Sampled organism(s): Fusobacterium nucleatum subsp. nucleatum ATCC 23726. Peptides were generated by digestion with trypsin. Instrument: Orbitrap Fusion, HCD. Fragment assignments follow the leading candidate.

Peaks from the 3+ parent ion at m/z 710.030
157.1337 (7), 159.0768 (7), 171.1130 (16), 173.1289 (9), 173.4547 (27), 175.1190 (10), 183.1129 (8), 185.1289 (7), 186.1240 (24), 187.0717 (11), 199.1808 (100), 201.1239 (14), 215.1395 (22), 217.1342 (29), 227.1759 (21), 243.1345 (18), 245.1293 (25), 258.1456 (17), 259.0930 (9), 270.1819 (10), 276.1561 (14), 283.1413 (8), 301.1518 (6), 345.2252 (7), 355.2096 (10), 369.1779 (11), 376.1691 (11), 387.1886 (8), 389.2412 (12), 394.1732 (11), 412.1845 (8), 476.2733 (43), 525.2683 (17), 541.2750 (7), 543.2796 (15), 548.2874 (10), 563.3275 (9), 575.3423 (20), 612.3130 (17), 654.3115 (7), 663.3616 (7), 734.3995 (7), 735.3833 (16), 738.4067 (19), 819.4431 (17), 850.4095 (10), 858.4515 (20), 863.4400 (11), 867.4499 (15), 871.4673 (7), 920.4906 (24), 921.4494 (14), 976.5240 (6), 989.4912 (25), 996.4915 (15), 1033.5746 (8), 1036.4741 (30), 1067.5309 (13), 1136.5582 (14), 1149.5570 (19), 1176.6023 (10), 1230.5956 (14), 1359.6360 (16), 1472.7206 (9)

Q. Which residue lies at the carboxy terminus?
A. K, that is, lysine.

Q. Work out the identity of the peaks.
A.
276.16	y2 +EK
389.24	y3 +L
476.27	y4 +S
575.34	y5 +V
738.41	y6 +Y
867.45	y7 +E
996.49	y8 +E
1067.53	y9 +A
1230.60	y10 +Y
1359.64	y11 +E
1472.72	y12 +I
227.18	b2 +LI
258.15	y2-H2O
525.27	y9-H2O^2
199.18	a2
301.15	int(DGK)

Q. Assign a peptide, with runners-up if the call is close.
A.
1) LIEDGKIEYAEEYVSLEK (prob. 0.99)

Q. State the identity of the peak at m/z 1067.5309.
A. The signal at m/z 1067.5309 corresponds to y9, namely the last 9 residues (AEEYVSLEK), charge 1+.